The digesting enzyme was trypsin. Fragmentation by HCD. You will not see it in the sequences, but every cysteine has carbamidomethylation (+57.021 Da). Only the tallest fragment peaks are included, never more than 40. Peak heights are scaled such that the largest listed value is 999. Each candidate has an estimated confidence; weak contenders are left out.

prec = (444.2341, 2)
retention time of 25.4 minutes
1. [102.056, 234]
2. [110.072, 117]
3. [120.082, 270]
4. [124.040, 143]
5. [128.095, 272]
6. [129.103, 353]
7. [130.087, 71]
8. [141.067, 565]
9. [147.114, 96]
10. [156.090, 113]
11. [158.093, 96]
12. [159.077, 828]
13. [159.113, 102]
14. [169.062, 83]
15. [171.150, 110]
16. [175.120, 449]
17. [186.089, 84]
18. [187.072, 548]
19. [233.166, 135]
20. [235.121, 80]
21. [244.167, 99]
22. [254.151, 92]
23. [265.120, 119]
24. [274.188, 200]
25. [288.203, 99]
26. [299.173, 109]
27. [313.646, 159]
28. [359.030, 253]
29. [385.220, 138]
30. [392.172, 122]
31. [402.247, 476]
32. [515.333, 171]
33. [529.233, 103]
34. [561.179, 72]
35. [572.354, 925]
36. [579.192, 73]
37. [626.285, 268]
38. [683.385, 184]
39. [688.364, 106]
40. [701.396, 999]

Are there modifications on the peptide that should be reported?
Negative.

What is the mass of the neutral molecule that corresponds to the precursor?
With 1.00728 as the proton mass, (m/z − 1.00728) × 2 = 886.454 Da.

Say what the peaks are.
175.120 = y1 +R; 274.188 = y2 +V; 402.247 = y3 +Q; 515.333 = y4 +I; 572.354 = y5 +G; 701.396 = y6 +E; 187.072 = b2 +GE; 158.093 = y1-NH3; 385.220 = y3-NH3; 683.385 = y6-H2O; 169.062 = b2-H2O; 159.077 = a2; 299.173 = internal-GIQ; 102.056 = imm(E)

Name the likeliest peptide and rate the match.
GEEGIQVR (99%)

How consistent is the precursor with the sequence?
That is an error of +3.2 ppm, since the calculated m/z is 444.2327.